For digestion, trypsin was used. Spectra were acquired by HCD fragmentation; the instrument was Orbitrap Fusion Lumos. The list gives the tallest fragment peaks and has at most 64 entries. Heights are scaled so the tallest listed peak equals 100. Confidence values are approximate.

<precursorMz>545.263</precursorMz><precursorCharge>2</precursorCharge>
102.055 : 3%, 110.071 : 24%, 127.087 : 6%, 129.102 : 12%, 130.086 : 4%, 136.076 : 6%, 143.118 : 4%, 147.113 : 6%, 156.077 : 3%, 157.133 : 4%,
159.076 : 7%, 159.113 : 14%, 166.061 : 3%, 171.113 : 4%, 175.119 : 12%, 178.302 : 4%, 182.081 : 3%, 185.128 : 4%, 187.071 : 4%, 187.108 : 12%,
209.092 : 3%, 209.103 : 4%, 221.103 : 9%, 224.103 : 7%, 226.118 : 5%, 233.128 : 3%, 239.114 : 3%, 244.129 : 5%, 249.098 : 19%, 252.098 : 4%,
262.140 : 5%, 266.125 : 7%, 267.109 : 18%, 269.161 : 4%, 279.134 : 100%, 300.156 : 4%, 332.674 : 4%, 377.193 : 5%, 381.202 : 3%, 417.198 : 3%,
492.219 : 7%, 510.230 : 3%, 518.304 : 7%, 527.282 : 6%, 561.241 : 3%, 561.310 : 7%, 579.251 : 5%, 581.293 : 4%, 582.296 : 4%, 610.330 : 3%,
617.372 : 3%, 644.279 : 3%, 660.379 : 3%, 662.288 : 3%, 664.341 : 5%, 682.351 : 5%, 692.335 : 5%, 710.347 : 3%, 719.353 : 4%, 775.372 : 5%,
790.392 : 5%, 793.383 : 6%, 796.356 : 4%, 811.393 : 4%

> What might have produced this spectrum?
EHKDSLTPY (0.99)

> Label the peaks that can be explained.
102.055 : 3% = a1, 110.071 : 24% = immonium H, 127.087 : 6% = none, 129.102 : 12% = none, 130.086 : 4% = none, 136.076 : 6% = immonium Y, 143.118 : 4% = none, 147.113 : 6% = none, 156.077 : 3% = none, 157.133 : 4% = none,
159.076 : 7% = none, 159.113 : 14% = none, 166.061 : 3% = none, 171.113 : 4% = none, 175.119 : 12% = none, 178.302 : 4% = none, 182.081 : 3% = y1, 185.128 : 4% = none, 187.071 : 4% = none, 187.108 : 12% = none,
209.092 : 3% = none, 209.103 : 4% = none, 221.103 : 9% = none, 224.103 : 7% = none, 226.118 : 5% = none, 233.128 : 3% = none, 239.114 : 3% = a2, 244.129 : 5% = KD internal, 249.098 : 19% = b2-H2O, 252.098 : 4% = none,
262.140 : 5% = none, 266.125 : 7% = none, 267.109 : 18% = b2, 269.161 : 4% = none, 279.134 : 100% = y2, 300.156 : 4% = none, 332.674 : 4% = none, 377.193 : 5% = b3-H2O, 381.202 : 3% = none, 417.198 : 3% = DSLT internal,
492.219 : 7% = b4-H2O, 510.230 : 3% = b4, 518.304 : 7% = none, 527.282 : 6% = none, 561.241 : 3% = none, 561.310 : 7% = none, 579.251 : 5% = b5-H2O, 581.293 : 4% = none, 582.296 : 4% = none, 610.330 : 3% = none,
617.372 : 3% = none, 644.279 : 3% = none, 660.379 : 3% = none, 662.288 : 3% = none, 664.341 : 5% = none, 682.351 : 5% = a6, 692.335 : 5% = b6-H2O, 710.347 : 3% = b6, 719.353 : 4% = none, 775.372 : 5% = none,
790.392 : 5% = none, 793.383 : 6% = b7-H2O, 796.356 : 4% = none, 811.393 : 4% = b7

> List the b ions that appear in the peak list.
b2, b4, b6 and b7.

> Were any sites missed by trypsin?
1 (after K3).

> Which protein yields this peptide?
Tyrosinase copper-binding domain-containing protein (O3P69_015398, A0AAW0T4D3), residues 416 to 424; number of other genes with the same peptide: 3.

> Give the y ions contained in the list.
y1 and y2.